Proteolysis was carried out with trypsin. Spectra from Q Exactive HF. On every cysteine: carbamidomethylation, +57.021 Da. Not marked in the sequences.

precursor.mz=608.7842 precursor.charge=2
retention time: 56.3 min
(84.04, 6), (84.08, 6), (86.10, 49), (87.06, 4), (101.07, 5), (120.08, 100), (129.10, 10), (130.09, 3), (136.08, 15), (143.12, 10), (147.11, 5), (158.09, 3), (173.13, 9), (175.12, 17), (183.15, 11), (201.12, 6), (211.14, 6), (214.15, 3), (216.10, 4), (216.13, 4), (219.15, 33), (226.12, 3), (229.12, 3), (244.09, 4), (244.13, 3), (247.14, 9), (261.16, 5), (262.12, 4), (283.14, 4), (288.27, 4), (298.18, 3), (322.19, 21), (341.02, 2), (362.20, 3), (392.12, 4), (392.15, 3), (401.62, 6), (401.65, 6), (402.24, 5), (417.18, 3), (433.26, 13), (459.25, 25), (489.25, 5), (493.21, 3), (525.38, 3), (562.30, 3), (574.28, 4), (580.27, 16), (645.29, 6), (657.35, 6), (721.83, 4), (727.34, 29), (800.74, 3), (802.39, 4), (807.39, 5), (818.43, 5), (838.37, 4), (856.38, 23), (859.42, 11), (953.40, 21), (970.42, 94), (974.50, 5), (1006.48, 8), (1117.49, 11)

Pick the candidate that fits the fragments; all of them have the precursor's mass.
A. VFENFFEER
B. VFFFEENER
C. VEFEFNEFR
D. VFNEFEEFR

D (VFNEFEEFR). Matched ions (b and y): 6 for A, 4 for B, 5 for C and 8 for D.

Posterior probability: 99%
Marked peaks:
175.12 → y1
322.19 → y2
580.27 → y4
727.34 → y5
856.38 → y6
970.42 → y7
1117.49 → y8
247.14 → b2
158.09 → y1-NH3
838.37 → y6-H2O
953.40 → y7-NH3
219.15 → a2
216.10 → internal NE-CO
244.09 → internal NE
262.12 → internal FN
84.04 → imm E-H2O
87.06 → imm N
120.08 → imm F